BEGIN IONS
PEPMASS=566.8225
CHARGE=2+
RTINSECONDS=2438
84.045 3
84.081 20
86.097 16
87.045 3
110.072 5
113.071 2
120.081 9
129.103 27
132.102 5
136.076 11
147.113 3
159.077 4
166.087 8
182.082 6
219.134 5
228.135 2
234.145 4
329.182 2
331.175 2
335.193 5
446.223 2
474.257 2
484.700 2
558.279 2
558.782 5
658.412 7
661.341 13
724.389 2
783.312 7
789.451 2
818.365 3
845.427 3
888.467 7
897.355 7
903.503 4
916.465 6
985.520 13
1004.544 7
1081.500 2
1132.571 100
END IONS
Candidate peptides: {"KTNMPIITSK": 0.90}
Chemical formula: C49H89N13O15S
Mass error: -1.5 ppm
Explained intensity: 28%
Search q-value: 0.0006
Source protein: tRNA-splicing endonuclease subunit Sen2 (TSEN2, Q8NCE0)
Order not fixed by the main ion series: P5-I7
Marked peaks: y(1) (147.113), y(2) (234.145), y(3) (335.193), y(6) (658.412), y(7) (789.451), y(8) (903.503), y(9) (1004.544), y(1)-H2O (129.103), imm(K-NH3) (84.081), imm(L/I) (86.097)

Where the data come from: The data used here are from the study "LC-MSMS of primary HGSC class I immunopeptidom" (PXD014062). The sample was obtained from Homo sapiens. Undigested sample; no protease applied. Spectrometer: Q Exactive HF.